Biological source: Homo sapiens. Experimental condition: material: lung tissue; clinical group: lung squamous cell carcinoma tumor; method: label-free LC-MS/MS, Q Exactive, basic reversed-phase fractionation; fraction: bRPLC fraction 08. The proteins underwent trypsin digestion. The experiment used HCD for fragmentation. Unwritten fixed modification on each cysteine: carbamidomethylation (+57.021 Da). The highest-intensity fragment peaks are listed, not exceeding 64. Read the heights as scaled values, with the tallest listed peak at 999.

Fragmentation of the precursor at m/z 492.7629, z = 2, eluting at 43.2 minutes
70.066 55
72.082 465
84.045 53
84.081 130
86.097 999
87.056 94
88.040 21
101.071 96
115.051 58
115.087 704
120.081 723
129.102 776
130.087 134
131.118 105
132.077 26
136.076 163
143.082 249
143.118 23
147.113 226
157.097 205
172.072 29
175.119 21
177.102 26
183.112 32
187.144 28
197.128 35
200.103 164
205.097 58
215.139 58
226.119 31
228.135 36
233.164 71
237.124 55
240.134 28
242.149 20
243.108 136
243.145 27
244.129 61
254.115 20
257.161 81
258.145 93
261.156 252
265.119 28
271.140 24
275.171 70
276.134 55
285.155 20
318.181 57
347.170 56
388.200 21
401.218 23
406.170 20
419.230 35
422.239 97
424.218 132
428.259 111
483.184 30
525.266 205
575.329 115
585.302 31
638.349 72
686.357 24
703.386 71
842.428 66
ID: [+43.0058]-VGFITYNK (99%)
PTMs: carbamylation on the N-terminus; Formula: C46H69N11O13; Calculated monoisotopic mass: 983.5076 Da; Mass error: +3.7 ppm; From protein: Protein transport protein Sec24D (SEC24D, O94855); Protein positions: 485-492; Measured neutral mass: 983.511 Da; Order not shown by the fragments: none
Peak identities: {"imm(V)": 72.082, "imm(K-NH3)": 84.081, "imm(L/I)": 86.097, "imm(N)": 87.056, "a1": 115.087, "imm(F)": 120.081, "y1-H2O": 129.102, "y1-NH3": 130.087, "imm(Y)": 136.076, "b1": 143.082, "y1": 147.113, "internal GF-CO": 177.102, "internal IT-CO": 187.144, "internal IT-H2O": 197.128, "b2": 200.103, "internal GF": 205.097, "internal IT": 215.139, "internal TY-CO": 237.124, "y2-H2O": 243.145, "y2-NH3": 244.129, "y2": 261.156, "internal TY": 265.119, "internal GFI": 318.181, "b3": 347.170, "internal GFIT": 419.230, "y3": 424.218, "y4": 525.266, "y5": 638.349, "y7": 842.428}